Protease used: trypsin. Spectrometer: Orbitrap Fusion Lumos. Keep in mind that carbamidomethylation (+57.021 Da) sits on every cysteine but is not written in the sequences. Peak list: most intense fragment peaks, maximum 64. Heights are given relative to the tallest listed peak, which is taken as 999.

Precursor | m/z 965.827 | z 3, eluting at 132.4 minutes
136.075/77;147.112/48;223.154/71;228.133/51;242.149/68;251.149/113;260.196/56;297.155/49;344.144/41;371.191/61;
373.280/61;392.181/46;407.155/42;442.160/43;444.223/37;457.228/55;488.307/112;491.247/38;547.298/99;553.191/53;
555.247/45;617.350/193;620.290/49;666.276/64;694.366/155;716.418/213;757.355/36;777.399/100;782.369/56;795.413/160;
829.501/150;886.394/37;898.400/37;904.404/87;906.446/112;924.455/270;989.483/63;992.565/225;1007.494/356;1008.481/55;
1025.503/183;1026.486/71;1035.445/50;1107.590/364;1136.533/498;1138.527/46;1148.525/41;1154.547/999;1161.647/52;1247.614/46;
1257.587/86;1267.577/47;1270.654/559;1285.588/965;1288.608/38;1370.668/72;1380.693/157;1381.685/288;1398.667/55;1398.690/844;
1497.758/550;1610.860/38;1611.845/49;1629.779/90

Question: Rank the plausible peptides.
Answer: HLPAQFTETEMLVQYDYLVEDLLK
Probability: 90%

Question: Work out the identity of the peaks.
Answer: 136.075 (immonium Y) | 147.112 (y_1) | 223.154 (a_2) | 228.133 (int VQ) | 251.149 (b_2) | 260.196 (y_2) | 297.155 (int PAQ) | 344.144 (int VED) | 373.280 (y_3) | 392.181 (int DYL) | 407.155 (int QYD) | 442.160 (int YDY) | 444.223 (int PAQF) | 457.228 (int LVED) | 488.307 (y_4) | 491.247 (int DYLV) | 547.298 (b_5) | 555.247 (int YDYL) | 617.350 (y_5) | 694.366 (b_6) | 716.418 (y_6) | 777.399 (b_7-H2O) | 795.413 (b_7) | 829.501 (y_7) | 906.446 (b_8-H2O) | 924.455 (b_8) | 992.565 (y_8) | 1007.494 (b_9-H2O) | 1008.481 (b_9-NH3) | 1025.503 (b_9) | 1107.590 (y_9) | 1136.533 (b_10-H2O) | 1154.547 (b_10) | 1257.587 (a_11) | 1267.577 (b_11-H2O) | 1270.654 (y_10) | 1285.588 (b_11) | 1370.668 (a_12) | 1380.693 (y_11-H2O) | 1381.685 (y_11-NH3) | 1398.667 (b_12) | 1610.860 (y_13)